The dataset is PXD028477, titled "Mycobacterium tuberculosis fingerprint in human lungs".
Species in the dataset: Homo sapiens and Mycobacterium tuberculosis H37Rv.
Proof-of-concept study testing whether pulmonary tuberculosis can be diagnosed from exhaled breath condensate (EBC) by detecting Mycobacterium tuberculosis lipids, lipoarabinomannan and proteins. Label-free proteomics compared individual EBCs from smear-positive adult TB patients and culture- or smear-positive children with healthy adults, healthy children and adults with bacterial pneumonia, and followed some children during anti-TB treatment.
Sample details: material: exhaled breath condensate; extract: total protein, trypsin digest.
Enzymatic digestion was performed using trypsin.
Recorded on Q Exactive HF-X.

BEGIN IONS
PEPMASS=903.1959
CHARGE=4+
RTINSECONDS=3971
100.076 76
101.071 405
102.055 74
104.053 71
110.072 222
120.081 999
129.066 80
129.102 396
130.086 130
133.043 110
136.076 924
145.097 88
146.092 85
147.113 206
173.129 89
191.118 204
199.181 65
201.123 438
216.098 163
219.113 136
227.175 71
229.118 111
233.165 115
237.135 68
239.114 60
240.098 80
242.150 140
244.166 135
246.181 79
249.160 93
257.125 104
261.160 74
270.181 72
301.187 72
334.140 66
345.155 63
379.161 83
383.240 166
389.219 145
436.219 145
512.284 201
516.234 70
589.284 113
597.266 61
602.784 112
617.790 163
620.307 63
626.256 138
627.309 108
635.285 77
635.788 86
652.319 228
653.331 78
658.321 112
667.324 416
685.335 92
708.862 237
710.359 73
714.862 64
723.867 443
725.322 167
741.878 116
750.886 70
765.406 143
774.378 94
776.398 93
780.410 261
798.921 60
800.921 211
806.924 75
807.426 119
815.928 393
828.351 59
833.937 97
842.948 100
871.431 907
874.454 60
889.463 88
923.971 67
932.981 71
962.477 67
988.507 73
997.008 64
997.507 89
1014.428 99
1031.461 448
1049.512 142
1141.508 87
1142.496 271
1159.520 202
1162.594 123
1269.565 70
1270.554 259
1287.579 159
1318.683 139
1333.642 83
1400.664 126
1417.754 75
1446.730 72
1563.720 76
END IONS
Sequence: DLGEEHFK[Hex]GLVLIAFSQYLQQC[Carbamidomethyl]PFDEHVK (prob. 85%)
Modifications: a hexose on K8 and carbamidomethylation on C22
Molecular formula: C164H245N39O51S
Calculated mass: 3608.7497 Da
Error: +1.3 ppm
Bond coverage: 17 of 28
Neutral mass: 3608.754 Da
Order not shown by the fragments: D1-L2, G3-F7, K8-L12, F15-Q17
Fragment ions: y1 (147.113); y2 (246.181); y3 (383.240); y4 (512.284); y5 (627.309); y6 (774.378); y7 (871.431); y7^2 (436.219); y8 (1031.461); y8^2 (516.234); y9 (1159.520); y10 (1287.579); y11 (1400.664); y12 (1563.720); b2 (229.118); b7 (828.351); b12^2 (750.886); b13^2 (807.426); b14^2 (842.948); y1-18 (129.102); y1-17 (130.086); y8-17 (1014.428); y9-18 (1141.508); y9-17 (1142.496); y10-18 (1269.565); y10-17 (1270.554); y10-18^2 (635.285); b11-18^2 (685.335); b12-18^2 (741.878); b14-18^2 (833.937); a2 (201.123); int(AF-28) (191.118); int(LI-28) (199.181); int(SQ) (216.098); int(AF) (219.113); int(LI) (227.175); int(HV) (237.135); int(LQ) (242.150); int(QQ) (257.125); int(GLV) (270.181); int(SQY) (379.161); int(PFDEH) (626.256); int(PFDEHV) (725.322); immonium Q (101.071); immonium E (102.055); immonium H (110.072); immonium F (120.081); immonium C(cam) (133.043); immonium Y (136.076); y10-18^2 iso1 (635.788)